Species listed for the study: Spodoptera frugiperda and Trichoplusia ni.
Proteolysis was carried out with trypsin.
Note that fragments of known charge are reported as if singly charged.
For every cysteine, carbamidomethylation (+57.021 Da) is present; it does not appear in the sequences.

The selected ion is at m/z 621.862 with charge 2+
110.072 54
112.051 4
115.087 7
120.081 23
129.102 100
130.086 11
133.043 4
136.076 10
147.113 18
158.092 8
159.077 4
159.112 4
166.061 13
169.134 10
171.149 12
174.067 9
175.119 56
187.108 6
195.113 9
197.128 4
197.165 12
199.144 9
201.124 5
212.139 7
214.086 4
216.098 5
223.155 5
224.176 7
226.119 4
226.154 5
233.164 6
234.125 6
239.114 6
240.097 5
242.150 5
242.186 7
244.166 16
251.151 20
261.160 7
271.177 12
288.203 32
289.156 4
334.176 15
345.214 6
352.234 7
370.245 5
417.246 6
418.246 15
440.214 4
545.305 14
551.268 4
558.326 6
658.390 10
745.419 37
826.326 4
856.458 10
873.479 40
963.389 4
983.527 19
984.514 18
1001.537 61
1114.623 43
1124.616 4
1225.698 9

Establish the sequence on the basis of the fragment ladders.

The precursor has m/z 621.862 and charge 2+, which gives a neutral mass of 1241.709 Da.

Beginning at water plus a proton (19.018), read the y ions from the C-terminus:
y1 175.119: +156.101 = R
y2 288.203: +113.084 = L/I
y3 417.246: +129.043 = E
y4 545.305: +128.059 = Q
y5 658.390: +113.085 = L/I
y6 745.419: +87.029 = S
y7 873.479: +128.060 = Q
y8 1001.537: +128.058 = Q
y9 1114.623: +113.086 = L/I
Remaining mass between the last y ion and MH+: 128.09 = K

b ladder as read from the N-terminus, with a proton (1.007) as the base:
b2 242.186: +241.179 = a gap that could be K + L/I
b3 370.245: +128.059 = Q

The peptide assignment is KLQQSLQELR, for which the calculated mass is 1241.709 Da. Telling L from I takes more than these masses.

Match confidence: 99%
Annotation: y1 at 175.119, y2 at 288.203, y3 at 417.246, y4 at 545.305, y5 at 658.390, y6 at 745.419, y7 at 873.479, y8 at 1001.537, y9 at 1114.623, b2 at 242.186, b3 at 370.245, y1-17 at 158.092, y2-17 at 271.177, y7-17 at 856.458, y8-18 at 983.527, y8-17 at 984.514, b2-18 at 224.176, b3-18 at 352.234, internal SL at 201.124, internal QS at 216.098, internal LQ at 242.150